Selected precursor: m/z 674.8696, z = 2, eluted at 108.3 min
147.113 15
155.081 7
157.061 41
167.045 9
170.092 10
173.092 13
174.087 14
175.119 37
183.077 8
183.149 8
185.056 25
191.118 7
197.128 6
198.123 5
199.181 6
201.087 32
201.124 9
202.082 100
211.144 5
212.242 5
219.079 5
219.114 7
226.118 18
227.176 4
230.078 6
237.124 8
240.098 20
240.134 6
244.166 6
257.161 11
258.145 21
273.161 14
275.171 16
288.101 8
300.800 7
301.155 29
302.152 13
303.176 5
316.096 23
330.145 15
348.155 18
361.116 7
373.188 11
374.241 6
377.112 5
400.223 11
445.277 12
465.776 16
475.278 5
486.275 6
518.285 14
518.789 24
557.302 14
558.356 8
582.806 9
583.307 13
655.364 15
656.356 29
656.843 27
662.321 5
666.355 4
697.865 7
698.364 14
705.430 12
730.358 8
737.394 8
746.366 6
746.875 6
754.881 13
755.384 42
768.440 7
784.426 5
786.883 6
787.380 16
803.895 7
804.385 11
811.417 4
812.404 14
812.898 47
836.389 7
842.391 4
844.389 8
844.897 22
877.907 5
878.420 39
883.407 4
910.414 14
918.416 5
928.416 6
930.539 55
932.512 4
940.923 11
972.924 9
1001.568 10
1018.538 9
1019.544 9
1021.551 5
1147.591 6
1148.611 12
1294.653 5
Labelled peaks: 147.113 [y1], 173.092 [a2], 183.077 [b2-18], 201.087 [b2], 257.161 [y2-18], 258.145 [y2-17], 275.171 [y2], 330.145 [b3-18], 348.155 [b3], 374.241 [y3], 445.277 [y4], 465.776 [y8^2+], 558.356 [y5], 666.355 [parent-17^2+], 705.430 [y6], 930.539 [y8], 1001.568 [y9]
Leading candidate: EAFAPQFLAVQK (prob. 0.99)
Molecular formula: C64H97N15O17
Calculated mass: 1347.7187 Da
Intensity explained: 20%
Taxon: Rattus norvegicus
Cleavage: one end was not made by the enzyme

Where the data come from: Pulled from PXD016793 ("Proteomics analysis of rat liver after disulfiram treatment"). Sample species: Rattus norvegicus. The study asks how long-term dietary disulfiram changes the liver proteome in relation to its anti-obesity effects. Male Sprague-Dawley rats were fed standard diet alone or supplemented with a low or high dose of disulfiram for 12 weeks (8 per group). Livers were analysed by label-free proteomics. Recorded for this sample: strain: Sprague-Dawley; material: liver; treatment: disulfiram; dose: 100 mg/kg body weight; medium: standard diet; time: 12 weeks. Digestion protease: trypsin. Fragmentation by HCD; spectra measured on Q Exactive.